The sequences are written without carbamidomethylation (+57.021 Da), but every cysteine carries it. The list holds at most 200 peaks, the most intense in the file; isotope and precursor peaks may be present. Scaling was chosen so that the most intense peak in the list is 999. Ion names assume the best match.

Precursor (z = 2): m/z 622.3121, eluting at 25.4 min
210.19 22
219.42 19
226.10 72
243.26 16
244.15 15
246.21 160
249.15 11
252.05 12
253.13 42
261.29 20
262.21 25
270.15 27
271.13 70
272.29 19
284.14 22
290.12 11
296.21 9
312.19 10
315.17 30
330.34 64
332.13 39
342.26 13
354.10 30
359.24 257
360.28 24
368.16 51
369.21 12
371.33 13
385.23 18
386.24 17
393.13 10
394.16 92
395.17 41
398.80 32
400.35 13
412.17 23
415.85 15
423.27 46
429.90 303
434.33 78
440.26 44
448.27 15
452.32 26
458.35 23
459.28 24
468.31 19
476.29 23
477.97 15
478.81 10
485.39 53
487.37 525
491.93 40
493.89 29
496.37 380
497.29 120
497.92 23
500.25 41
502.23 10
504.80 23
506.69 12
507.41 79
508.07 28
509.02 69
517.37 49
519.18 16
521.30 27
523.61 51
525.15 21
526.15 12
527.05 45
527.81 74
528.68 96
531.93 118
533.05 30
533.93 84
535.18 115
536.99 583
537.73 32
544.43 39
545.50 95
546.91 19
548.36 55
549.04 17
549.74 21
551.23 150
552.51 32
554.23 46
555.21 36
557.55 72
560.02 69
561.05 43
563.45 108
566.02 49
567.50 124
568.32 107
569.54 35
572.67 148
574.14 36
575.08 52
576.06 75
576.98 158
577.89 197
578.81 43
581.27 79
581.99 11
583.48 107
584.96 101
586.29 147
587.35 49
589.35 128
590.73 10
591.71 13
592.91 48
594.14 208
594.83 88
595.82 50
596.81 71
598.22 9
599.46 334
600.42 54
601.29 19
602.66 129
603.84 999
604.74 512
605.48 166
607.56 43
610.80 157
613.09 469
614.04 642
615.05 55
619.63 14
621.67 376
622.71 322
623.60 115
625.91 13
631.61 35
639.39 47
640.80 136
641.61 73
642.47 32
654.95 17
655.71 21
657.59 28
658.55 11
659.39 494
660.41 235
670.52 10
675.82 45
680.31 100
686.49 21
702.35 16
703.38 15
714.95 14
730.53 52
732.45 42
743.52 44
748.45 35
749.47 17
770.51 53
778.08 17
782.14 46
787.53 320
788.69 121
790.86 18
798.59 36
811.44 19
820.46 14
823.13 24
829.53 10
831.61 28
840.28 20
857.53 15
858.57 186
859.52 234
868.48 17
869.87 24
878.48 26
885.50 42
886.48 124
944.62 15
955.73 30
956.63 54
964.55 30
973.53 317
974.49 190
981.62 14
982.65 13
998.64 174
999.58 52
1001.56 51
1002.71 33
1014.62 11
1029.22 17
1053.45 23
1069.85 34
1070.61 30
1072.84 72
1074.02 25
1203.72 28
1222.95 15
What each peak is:
| m/z | ion |
|---|---|
| 246.21 | y(2) +AR |
| 359.24 | y(3) +L |
| 496.37 | y(4) +H |
| 659.39 | y(5) +Y |
| 787.53 | y(6) +Q |
| 858.57 | y(7) +A |
| 429.90 | y(7)²⁺ |
| 973.53 | y(8) +D |
| 487.37 | y(8)²⁺ |
| 536.99 | y(9)²⁺ +V |
| 594.14 | y(10)²⁺ +N |
| 271.13 | b(3) +GNV |
| 748.45 | b(7) |
| 885.50 | b(8) +H |
| 998.64 | b(9) +L |
| 584.96 | y(10)-H2O²⁺ |
| 253.13 | b(3)-H2O |
| 368.16 | b(4)-H2O |
| 440.26 | b(5)-NH3 |
| 613.09 | p-H2O²⁺ |
| 360.28 | y(3) iso1 |
| 497.29 | y(4) iso1 |
| 660.41 | y(5) iso1 |
| 749.47 | b(7) iso1 |
| 788.69 | y(6) iso1 |
| 974.49 | y(8) iso1 |
| 999.58 | b(9) iso1 |
Top candidate: GNVDAQYHLAR
ID confidence: 99%
PTMs: none
Molecular formula: C53H82N18O17
Calculated monoisotopic mass: 1242.6105 Da
Precursor error: -0.7 ppm
Share of listed intensity explained: 34%
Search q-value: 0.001
Protein match: Sel1like, putative (ACA1_358620, L8GL67)
Position in protein: 238-248
Protein's organism: Acanthamoeba castellanii

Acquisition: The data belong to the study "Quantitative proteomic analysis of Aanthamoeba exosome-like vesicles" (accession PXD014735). Taxon: Acanthamoeba castellanii. Digestion protease: trypsin. Instrument: LTQ Orbitrap (fragmentation by CID). Fragment masses are of low resolution, good to about 0.5 m/z.